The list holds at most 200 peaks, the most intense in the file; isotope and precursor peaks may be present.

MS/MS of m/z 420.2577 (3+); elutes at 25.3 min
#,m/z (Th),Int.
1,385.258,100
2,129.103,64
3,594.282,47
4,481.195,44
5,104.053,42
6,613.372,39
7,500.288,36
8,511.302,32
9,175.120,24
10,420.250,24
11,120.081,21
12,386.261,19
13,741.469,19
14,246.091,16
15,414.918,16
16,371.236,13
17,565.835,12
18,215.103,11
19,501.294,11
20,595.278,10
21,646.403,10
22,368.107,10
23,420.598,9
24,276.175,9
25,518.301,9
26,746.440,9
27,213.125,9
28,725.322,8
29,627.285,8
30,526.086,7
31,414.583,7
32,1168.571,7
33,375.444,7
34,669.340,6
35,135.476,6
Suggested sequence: KELFKIDPLR
Confidence: very strong, 99%
Mods: none; Molecular formula: C59H99N15O15; Theoretical neutral mass: 1257.7445 Da; Matched intensity: 46%; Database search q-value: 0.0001; Neutral mass: 1257.751 Da; Residues the ladder does not order: E2-L3, P8-L9
Ion assignments: 385.258 (y3) | 613.372 (y5) | 500.288 (y4) | 175.120 (y1) | 120.081 (imm(F)) | 386.261 (y3 M+1) | 741.469 (y6) | 371.236 (b3) | 565.835 (y9(2+)) | 501.294 (y4 M+1) | 646.403 (b5) | 276.175 (internal-FK) | 518.301 (b4) | 414.583 (precursor-NH3(3+))

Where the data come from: The material is from Desulfofundulus sp. TPOSR. Sample conditions: strain: TPOSR (DSM 110707); genome: GCF_011393055.1; material: cells; treatment: lactate (20 mM) as electron donor; time: mid-exponential phase. The digest was prepared with trypsin. Which instrument and fragmentation? Orbitrap Exploris 480 and HCD.